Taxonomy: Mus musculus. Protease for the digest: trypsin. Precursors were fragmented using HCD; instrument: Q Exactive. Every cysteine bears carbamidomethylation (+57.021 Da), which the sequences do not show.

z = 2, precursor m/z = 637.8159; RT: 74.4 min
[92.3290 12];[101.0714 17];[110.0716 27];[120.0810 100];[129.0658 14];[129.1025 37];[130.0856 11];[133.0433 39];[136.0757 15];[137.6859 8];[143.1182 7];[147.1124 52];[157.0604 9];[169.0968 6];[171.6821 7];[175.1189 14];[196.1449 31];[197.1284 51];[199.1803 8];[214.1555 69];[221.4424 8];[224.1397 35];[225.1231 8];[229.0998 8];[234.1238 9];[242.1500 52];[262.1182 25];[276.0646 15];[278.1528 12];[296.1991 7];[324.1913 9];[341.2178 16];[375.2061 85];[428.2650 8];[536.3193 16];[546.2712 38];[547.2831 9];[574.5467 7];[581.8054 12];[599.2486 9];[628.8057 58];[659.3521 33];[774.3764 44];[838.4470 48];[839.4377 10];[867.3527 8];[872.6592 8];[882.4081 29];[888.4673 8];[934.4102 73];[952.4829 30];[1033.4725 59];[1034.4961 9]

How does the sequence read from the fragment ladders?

A neutral mass of 1273.617 Da follows from the precursor at m/z 637.8159 with charge 2+.

y series, read from the C-terminus, starting from water plus a proton (19.018):
y1 147.1124: +128.0946 = K
y2 278.1528: +131.0404 = M
y3 375.2061: +97.0533 = P
y5 546.2712: +171.0651 = perhaps G + N (order unknown)
y6 659.3521: +113.0809 = L/I
y7 774.3764: +115.0243 = D
y8 934.4102: +160.0338 = C(+57.02)
y9 1033.4725: +99.0623 = V
Delta (MH+ - last y): 241.15 = perhaps L/I + Q (order unknown)

Here is the b series, read from the N-terminus and starting from a proton (1.007):
b2 242.1500: +241.1427 = perhaps L/I + Q (order unknown)
b3 341.2178: +99.0678 = V

Combined: {241.1427}VCDL{171.0651}PMK. These steps give only the mass of each gap. L = Leu or Ile.

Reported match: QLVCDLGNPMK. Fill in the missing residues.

241.1427 = QL (calculated 241.143)
171.0651 = GN (calculated 171.064)
Its calculated mass is 1273.616 Da, and the precursor gives 1273.617.

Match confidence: 0.99
Assignments:
m/z 101.07: a1
m/z 129.10: y1-H2O
m/z 130.09: y1-NH3
m/z 133.04: Imm-C(cam)
m/z 147.11: y1
m/z 214.16: a2
m/z 224.14: b2-H2O
m/z 225.12: b2-NH3
m/z 229.10: internal-PM
m/z 242.15: b2
m/z 276.06: internal-CD
m/z 278.15: y2
m/z 324.19: b3-NH3
m/z 341.22: b3
m/z 375.21: y3
m/z 546.27: y5
m/z 599.25: b5-NH3
m/z 628.81: prec-H2O++
m/z 659.35: y6
m/z 774.38: y7
m/z 882.41: b8-H2O
m/z 934.41: y8
m/z 1033.47: y9